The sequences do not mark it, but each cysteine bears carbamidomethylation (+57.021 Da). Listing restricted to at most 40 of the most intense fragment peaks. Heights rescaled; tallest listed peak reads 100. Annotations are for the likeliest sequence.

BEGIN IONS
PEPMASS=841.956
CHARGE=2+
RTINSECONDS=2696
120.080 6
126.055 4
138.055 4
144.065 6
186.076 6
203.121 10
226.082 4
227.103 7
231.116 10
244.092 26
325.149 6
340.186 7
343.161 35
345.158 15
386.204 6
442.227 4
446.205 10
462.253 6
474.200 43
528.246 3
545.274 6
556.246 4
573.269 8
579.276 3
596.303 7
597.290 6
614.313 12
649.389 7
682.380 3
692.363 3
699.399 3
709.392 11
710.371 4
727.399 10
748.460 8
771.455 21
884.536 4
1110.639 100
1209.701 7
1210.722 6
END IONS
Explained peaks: 462.253: y4, 771.455: y7 +PLV, 884.536: y8 +I, 1110.639: y10 +PE, 1209.701: y11 +V, 231.116: b2 +MV, 345.158: b3 +N, 474.200: b4 +E, 573.269: b5 +V, 556.246: b5-17, 203.121: a2, 446.205: a4, 545.274: a5, 226.082: internal-NE-18, 227.103: internal-PE, 244.092: internal-NE, 325.149: internal-VNE-18, 340.186: internal-PEI, 343.161: internal-VNE, 442.227: internal-VNEV, 649.389: internal-PEIPLV
Ranked matches:
1. MVNEVPEIPLVVTDK | secure
Modified residues: none; Share of listed intensity explained: 75%; Bond coverage: 7 of 14; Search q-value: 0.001; Protein: Large ribosomal subunit protein uL4 C-terminal domain-containing protein (NEZAVI_LOCUS934, A0A9P0E3P1); Location: 145-159; Observed mass: 1681.897 Da; Cleavage: one end was not made by the enzyme; Order not fixed by the main ion series: M1-V2, P6-E7, P9-V11, V12-K15

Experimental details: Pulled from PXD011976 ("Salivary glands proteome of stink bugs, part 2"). The sample comes from Nezara viridula. Sample details: material: salivary glands; sex and stage: mature female; extract: soluble protein extract, trypsin digest. The proteins had been digested by trypsin. The mass spectrometer used for acquisition was Q Exactive Plus.